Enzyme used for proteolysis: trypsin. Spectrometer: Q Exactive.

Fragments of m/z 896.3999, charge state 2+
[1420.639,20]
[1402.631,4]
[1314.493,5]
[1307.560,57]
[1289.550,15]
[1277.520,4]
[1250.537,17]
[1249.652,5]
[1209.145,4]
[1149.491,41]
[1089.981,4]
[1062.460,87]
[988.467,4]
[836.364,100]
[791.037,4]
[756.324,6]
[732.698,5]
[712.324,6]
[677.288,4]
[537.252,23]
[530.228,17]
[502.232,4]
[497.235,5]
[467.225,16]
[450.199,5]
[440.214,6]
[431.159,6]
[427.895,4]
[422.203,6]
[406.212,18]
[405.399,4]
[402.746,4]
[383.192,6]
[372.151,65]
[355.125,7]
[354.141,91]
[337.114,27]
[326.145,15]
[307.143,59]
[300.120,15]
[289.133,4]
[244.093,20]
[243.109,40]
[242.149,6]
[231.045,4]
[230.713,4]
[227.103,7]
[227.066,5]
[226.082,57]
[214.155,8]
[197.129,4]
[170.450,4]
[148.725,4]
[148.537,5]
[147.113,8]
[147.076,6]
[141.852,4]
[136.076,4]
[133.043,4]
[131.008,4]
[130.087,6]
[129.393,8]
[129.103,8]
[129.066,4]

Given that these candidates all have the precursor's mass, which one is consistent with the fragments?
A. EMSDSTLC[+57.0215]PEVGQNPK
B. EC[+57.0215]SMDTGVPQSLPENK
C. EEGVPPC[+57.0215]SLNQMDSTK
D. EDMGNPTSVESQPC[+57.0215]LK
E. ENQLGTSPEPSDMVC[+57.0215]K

The answer is E.

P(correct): 0.99
Peak identities:
- y1-H2O+, 129.103
- y1-NH3+, 130.087
- imm. C(cam), 133.043
- y1+, 147.113
- internal QL-CO, 214.155
- b2-H2O+, 226.082
- b2-NH3+, 227.066
- internal PE, 227.103
- internal QL, 242.149
- internal NQ, 243.109
- b2+, 244.093
- y2-H2O+, 289.133
- internal PSD, 300.120
- y2+, 307.143
- b3-H2O+, 354.141
- b3-NH3+, 355.125
- b3+, 372.151
- y3+, 406.212
- internal PSDM, 431.159
- b4-H2O+, 467.225
- internal PSDMV, 530.228
- y4+, 537.252
- b7-H2O+, 712.324
- y7+, 836.364
- y9+, 1062.460
- y10+, 1149.491
- y11+, 1250.537
- y12-H2O+, 1289.550
- y12+, 1307.560
- y13-H2O+, 1402.631
- y13+, 1420.639